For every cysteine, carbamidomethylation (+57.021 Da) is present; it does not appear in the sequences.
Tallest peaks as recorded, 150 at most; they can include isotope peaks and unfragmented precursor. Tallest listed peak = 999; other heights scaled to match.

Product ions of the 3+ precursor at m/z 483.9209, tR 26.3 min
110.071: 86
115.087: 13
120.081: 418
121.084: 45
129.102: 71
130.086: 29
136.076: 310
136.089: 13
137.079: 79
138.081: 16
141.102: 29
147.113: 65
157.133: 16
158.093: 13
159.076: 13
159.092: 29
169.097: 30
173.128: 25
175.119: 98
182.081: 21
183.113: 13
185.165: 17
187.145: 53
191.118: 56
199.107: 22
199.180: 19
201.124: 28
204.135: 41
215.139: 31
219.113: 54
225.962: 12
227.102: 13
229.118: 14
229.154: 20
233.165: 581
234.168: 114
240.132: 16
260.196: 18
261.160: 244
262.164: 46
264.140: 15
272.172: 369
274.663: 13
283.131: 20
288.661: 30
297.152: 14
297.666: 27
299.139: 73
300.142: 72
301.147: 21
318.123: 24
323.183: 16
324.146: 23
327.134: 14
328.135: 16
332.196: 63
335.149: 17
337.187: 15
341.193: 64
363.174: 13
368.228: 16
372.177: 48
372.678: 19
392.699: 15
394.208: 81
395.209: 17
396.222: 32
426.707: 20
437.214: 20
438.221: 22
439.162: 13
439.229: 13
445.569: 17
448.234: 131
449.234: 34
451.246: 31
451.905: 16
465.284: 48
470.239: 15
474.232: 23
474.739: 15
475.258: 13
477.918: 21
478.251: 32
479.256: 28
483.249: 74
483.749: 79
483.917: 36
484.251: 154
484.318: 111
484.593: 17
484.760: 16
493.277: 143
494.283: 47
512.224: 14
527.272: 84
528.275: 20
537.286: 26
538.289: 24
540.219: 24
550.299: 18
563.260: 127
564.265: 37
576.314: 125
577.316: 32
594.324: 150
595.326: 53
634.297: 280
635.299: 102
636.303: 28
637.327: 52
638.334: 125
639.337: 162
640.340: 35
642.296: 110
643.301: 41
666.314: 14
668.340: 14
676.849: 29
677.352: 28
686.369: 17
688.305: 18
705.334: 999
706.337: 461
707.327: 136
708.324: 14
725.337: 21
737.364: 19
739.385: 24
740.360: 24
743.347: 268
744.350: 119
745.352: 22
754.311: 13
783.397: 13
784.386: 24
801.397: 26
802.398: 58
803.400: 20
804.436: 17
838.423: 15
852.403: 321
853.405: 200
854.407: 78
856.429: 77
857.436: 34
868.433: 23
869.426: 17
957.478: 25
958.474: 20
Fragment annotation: 147.113 (y1); 204.135 (y2); 341.193 (y3); 527.272 (y4); 264.140 (y4++); 642.296 (y5); 743.347 (y6); 372.177 (y6++); 856.429 (y7); 957.478 (y8); 676.849 (y13++); 337.187 (b4); 394.208 (b5); 493.277 (b6); 594.324 (b7); 129.102 (y1-H2O); 130.086 (y1-NH3); 323.183 (y3-H2O); 725.337 (y6-H2O); 363.174 (y6-H2O++); 838.423 (y7-H2O); 470.239 (y8-H2O++); 668.340 (y13-NH3++); 576.314 (b7-H2O); 465.284 (a6); 477.918 (prec-H2O+++); 483.917 (prec+++); 240.132 (PAA internal); 396.222 (PAAGV internal); 540.219 (TDWH internal); 110.071 (Imm-H); 159.092 (Imm-W); 372.678 (y6++ isotope); 395.209 (b5 isotope); 478.251 (prec-H2O+++ isotope); 494.283 (b6 isotope); 528.275 (y4 isotope); 577.316 (b7-H2O isotope); 595.326 (b7 isotope); 643.301 (y5 isotope); 677.352 (y13++ isotope); 744.350 (y6 isotope); 745.352 (y6 2nd isotope); 857.436 (y7 isotope); 958.474 (y8 isotope)
Top candidate: PPAAGVTLTDWHGK
Confidence: 99%
Molecular formula: C66H100N18O19
Error: -0.2 ppm
Backbone bonds with an ion: 11 of 13

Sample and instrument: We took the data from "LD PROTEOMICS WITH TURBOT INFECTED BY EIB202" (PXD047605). The sample was obtained from Scophthalmus maximus. Sample details: material: liver lipid droplets; time: 48 hours post-injection; treatment: PBS injection (control). The peptides result from digestion with trypsin. Acquisition: HCD on Q Exactive HF.